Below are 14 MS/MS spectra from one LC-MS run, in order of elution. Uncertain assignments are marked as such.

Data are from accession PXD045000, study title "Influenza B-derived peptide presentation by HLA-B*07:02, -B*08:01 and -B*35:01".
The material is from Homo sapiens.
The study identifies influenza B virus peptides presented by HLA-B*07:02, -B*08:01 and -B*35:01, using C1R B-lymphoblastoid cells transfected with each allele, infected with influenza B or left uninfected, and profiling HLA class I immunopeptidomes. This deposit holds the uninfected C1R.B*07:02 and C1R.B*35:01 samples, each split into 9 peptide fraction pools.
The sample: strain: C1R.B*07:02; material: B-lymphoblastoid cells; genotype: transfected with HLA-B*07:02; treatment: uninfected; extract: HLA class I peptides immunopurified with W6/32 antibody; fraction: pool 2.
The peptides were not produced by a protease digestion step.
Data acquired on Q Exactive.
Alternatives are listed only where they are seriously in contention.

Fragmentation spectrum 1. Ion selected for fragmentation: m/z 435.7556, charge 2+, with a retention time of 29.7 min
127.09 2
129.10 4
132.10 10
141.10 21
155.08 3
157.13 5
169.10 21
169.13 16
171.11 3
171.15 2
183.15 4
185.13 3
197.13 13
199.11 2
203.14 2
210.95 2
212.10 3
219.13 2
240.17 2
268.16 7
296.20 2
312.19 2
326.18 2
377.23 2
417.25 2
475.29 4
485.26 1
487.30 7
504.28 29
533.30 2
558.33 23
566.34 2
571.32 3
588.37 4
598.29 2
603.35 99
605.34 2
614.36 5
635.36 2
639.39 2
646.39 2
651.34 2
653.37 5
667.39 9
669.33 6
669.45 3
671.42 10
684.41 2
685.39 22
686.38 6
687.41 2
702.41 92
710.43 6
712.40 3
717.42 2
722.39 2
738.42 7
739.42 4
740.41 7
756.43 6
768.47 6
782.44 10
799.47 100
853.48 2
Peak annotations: y1 +L (132.10), y3 +RE (417.25), y4 +S (504.28), y5 +V (603.35), y6 +V (702.41), y7 +P (799.47), b2 +AP (169.10), b3 +V (268.16), y6-18 (684.41), y7-17 (782.44), a2 (141.10), a3 (240.17), internal PV-28 (169.13), internal PV (197.13), internal PVV (296.20)
What it could be:
1) APVVSREL 95%
Theoretical neutral mass: 869.4971 Da; Protein match: AH receptor-interacting protein (AIP, O00170); Residues: 299-306; Organism: Homo sapiens

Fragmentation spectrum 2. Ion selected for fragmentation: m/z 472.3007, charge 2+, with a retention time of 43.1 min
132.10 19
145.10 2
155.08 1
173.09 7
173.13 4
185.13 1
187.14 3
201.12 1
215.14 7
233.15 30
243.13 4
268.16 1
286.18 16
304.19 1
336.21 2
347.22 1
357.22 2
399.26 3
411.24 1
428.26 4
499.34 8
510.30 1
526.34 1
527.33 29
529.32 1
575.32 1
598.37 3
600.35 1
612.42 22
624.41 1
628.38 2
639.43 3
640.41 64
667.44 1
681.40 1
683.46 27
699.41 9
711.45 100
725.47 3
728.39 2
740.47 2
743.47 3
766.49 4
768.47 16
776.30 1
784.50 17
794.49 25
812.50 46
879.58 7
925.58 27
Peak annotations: y1 +L (132.10), y2 +T (233.15), y3 +A (304.19), y7 (743.47), b2 +TV (201.12), b3 +R (357.22), b4 +A (428.26), b5 +V (527.33), b6 +I (640.41), b7 +A (711.45), b8 +T (812.50), y2-18 (215.14), y3-18 (286.18), y4-18 (399.26), y7-18 (725.47), b4-17 (411.24), b5-17 (510.30), b7-18(2+) (347.22), b8-18 (794.49), a2 (173.13), a5 (499.34), a6 (612.42), a7 (683.46), a8 (784.50), internal AT-28 (145.10), internal AT-18 (155.08), internal AT (173.09), internal IA (185.13)
What it could be:
1) TVRAVIATL 95%
Theoretical neutral mass: 942.5862 Da; Protein match: Integrator complex subunit 1 (INTS1, Q8N201); Residues: 1520-1528; Organism: Homo sapiens

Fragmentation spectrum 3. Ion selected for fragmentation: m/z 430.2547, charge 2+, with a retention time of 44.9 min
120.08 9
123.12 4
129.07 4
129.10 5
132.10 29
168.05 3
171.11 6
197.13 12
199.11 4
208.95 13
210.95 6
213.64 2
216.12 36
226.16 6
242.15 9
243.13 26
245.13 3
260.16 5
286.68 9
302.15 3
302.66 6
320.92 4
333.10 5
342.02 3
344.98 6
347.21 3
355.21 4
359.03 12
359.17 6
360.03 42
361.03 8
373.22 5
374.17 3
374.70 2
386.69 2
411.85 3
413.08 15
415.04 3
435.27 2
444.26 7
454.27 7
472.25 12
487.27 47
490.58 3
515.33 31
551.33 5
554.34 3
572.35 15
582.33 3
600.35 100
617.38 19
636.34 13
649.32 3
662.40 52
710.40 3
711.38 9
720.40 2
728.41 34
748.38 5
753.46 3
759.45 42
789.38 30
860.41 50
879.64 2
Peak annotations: y1 +L (132.10), y2 +Q (260.16), b2 +KP (226.16), b3 +F (373.22), b5 +GG (487.27), b6 +I (600.35), b7 +Q (728.41), y2-18 (242.15), y2-17 (243.13), b3-18 (355.21), b6-18 (582.33), b7-18 (710.40), b7-17 (711.38), a6 (572.35), internal PFG (302.15), internal PFGG (359.17), internal PFGGI (472.25), imm(F) (120.08)
What it could be:
1) KPFGGIQL 90%
Theoretical neutral mass: 858.4963 Da; Protein match: ATP-dependent DNA helicase PIF1 (PIF1, Q9H611); Residues: 331-338; Organism: Homo sapiens

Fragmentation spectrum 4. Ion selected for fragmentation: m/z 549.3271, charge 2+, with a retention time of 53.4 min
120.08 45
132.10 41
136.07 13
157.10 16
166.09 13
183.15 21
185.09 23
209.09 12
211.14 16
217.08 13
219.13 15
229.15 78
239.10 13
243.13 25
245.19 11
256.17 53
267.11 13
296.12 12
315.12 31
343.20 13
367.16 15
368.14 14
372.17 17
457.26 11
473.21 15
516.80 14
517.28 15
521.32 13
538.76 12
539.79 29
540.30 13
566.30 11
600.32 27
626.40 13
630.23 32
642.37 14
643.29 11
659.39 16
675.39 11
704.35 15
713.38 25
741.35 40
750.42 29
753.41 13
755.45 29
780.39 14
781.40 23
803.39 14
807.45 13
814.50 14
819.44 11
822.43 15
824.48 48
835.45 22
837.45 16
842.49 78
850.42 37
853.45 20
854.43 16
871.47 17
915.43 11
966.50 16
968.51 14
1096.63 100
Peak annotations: no ion series assigned
What it could be: unknown

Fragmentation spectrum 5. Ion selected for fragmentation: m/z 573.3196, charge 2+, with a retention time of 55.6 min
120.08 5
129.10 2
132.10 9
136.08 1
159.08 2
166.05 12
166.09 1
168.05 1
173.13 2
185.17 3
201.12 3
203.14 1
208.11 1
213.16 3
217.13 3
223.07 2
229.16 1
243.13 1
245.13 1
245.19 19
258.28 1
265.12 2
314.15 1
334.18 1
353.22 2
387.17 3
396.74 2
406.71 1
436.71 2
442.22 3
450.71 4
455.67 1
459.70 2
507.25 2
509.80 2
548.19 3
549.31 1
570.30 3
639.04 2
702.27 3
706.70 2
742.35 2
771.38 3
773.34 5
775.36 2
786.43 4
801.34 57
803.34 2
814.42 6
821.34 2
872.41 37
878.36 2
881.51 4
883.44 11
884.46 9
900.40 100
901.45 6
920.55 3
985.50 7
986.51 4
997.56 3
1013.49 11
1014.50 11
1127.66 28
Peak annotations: no ion series assigned
What it could be: no peptide assigned

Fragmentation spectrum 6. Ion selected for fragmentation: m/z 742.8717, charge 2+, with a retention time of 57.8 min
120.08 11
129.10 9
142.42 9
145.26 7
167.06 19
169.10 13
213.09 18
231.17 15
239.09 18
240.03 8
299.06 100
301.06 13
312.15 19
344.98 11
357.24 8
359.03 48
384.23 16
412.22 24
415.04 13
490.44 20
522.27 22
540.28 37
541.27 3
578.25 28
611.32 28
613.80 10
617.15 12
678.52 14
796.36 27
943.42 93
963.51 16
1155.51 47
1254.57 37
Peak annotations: no ion series assigned
What it could be: not identified

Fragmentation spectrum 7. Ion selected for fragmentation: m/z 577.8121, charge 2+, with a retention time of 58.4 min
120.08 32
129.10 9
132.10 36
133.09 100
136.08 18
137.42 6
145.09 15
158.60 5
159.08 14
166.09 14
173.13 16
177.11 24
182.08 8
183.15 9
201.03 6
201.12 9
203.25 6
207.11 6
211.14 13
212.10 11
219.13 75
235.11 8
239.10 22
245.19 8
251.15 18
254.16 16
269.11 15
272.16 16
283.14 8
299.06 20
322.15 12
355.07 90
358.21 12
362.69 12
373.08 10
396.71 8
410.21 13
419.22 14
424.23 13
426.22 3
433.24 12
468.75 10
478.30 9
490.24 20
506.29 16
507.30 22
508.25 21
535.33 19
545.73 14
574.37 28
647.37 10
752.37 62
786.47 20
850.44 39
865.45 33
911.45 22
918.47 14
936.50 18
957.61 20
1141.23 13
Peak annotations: y1 +L (132.10), y2 +S (219.13), b3 +SPH (322.15), b5 +SV (508.25), b7 +PF (752.37), b8 +L (865.45), b8(2+) (433.24), b9 +A (936.50), b9(2+) (468.75), y2-18 (201.12), y3-18 (272.16), b5-18 (490.24), b8-18(2+) (424.23), internal PFL (358.21), imm(F) (120.08)
What it could be:
1) SPHSVPFLASL 95%
Theoretical neutral mass: 1153.6132 Da; Protein match: Methylosome protein WDR77 (WDR77, Q9BQA1); Residues: 264-274; Organism: Homo sapiens

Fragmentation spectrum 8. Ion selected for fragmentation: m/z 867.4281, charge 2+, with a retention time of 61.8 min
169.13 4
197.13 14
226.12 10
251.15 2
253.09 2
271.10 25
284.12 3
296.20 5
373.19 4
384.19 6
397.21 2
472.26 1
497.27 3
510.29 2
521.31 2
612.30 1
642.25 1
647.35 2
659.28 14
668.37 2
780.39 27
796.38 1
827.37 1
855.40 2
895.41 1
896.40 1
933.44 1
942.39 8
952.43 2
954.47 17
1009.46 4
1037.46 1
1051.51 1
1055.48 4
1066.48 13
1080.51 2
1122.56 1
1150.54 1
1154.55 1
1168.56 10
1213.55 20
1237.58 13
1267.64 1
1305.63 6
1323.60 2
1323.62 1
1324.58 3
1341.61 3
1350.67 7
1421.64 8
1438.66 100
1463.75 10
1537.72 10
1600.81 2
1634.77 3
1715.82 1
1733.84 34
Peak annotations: no ion series assigned
What it could be: no confident match

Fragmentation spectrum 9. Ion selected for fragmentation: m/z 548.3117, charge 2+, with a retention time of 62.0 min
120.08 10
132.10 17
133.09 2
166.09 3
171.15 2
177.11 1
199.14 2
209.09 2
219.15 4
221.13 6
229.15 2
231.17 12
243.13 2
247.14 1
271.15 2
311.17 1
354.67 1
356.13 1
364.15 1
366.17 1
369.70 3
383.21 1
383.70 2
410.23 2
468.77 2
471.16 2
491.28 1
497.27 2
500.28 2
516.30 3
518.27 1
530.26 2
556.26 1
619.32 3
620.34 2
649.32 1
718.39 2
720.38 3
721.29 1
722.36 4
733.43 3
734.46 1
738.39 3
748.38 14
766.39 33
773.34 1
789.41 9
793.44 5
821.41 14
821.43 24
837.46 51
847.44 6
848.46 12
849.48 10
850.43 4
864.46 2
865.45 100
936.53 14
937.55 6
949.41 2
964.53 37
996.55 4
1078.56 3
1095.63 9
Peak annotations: y1 +L (132.10), y2 +V (231.17), y6 (734.46), y7 +D (849.48), y8 +F (996.55), b2 +VF (247.14), b4 +DR (518.27), b6 +FT (766.39), b6(2+) (383.70), b7 +V (865.45), b8 +V (964.53), b6-18 (748.38), b7-18 (847.44), a2 (219.15), a6 (738.39), a7 (837.46), a8 (936.53), internal VV-28 (171.15), internal VV (199.14), imm(F) (120.08)
What it could be:
1) VFDRFTVVL 98%
Theoretical neutral mass: 1094.6124 Da; Protein match: Putative GTP-binding protein 6 (GTPBP6, O43824); Residues: 197-205; Organism: Homo sapiens

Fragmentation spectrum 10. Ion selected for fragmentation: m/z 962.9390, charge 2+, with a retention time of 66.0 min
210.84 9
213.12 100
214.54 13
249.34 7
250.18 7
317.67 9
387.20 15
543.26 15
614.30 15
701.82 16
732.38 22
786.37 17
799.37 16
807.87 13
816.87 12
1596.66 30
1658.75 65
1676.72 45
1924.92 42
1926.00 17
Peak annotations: no ion series assigned
What it could be: unknown

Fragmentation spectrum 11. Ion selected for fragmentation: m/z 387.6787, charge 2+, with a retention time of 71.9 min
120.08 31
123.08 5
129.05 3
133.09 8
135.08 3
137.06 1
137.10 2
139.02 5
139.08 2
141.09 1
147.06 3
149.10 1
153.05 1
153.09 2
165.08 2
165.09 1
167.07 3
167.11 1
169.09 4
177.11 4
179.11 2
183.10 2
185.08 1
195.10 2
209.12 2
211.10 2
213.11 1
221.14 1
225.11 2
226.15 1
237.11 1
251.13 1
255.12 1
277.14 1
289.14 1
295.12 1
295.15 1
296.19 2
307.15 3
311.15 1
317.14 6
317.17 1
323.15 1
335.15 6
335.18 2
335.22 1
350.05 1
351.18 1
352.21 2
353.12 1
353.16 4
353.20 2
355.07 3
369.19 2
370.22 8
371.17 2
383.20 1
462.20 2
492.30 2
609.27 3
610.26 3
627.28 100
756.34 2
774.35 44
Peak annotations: no ion series assigned
What it could be: unknown

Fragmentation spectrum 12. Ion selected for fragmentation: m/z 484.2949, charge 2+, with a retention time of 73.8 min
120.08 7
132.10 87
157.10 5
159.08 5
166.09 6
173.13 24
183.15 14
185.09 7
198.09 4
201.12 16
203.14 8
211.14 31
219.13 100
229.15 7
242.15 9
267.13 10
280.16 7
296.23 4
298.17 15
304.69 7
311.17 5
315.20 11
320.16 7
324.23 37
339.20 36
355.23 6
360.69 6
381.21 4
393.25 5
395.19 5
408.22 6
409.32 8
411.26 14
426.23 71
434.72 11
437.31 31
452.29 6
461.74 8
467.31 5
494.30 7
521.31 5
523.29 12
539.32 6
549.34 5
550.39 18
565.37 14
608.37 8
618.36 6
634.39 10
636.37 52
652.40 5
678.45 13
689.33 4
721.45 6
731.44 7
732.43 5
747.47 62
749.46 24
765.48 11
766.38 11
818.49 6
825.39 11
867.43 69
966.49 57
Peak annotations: y1 +L (132.10), y2 +S (219.13), b2 +SP (185.09), b3 +L (298.17), b4 +Q (426.23), b5 +P (523.29), b6 +L (636.37), b7 +I (749.46), y2-18 (201.12), y6-18 (652.40), y7-18 (765.48), b3-18 (280.16), b4-18 (408.22), b6-18 (618.36), b7-18 (731.44), b7-17 (732.43), a2 (157.10), a6 (608.37), a7 (721.45), internal PL-28 (183.15), internal PL (211.14), internal LQ (242.15), internal PLI (324.23), internal PLQ (339.20), internal PLIS (411.26), internal LQPL (452.29), internal PLQPL (549.34)
What it could be:
1) SPLQPLISL 98%
Theoretical neutral mass: 966.5750 Da; Protein match: Low-density lipoprotein receptor-related protein 10 (LRP10, Q7Z4F1); Residues: 89-97; Organism: Homo sapiens

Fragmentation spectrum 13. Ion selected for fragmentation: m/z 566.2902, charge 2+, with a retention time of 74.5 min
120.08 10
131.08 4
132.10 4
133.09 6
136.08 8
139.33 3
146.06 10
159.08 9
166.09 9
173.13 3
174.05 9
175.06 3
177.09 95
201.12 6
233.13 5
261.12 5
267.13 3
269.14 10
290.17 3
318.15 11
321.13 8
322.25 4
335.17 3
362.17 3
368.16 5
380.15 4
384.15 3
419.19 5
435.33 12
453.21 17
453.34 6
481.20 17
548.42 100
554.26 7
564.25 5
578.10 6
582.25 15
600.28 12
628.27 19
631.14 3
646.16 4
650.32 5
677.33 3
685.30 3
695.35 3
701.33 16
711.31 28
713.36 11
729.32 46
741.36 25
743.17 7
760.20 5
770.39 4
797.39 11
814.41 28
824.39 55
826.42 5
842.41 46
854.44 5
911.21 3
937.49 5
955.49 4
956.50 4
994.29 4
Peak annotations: y2 +SA (177.09), y3 +I (290.17), b3 +TPY (362.17), b4 +G (419.19), b5 +Y (582.25), b6 +F (729.32), b7 +L (842.41), b8 +I (955.49), y2-18 (159.08), b5-18 (564.25), b6-18 (711.31), b7-18 (824.39), b8-18 (937.49), a5 (554.26), a7 (814.41), internal IS-28 (173.13), internal IS (201.12), internal PY-28 (233.13), internal PY (261.12), internal PYG (318.15), internal GYF (368.16), internal YGY (384.15), internal PYGYF (628.27), internal PYGYFL (741.36), imm(Y) (136.08)
What it could be:
1) TPYGYFLISA 95%
Theoretical neutral mass: 1130.5648 Da; Protein match: Serine-threonine kinase receptor-associated protein (STRAP, Q9Y3F4); Residues: 26-35; Organism: Homo sapiens

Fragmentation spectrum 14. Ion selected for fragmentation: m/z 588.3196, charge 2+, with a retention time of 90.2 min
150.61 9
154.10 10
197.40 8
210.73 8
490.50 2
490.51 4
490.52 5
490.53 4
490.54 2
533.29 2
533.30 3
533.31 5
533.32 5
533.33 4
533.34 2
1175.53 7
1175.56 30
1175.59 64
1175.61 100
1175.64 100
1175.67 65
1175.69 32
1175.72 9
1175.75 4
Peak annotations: no ion series assigned
What it could be: no reliable match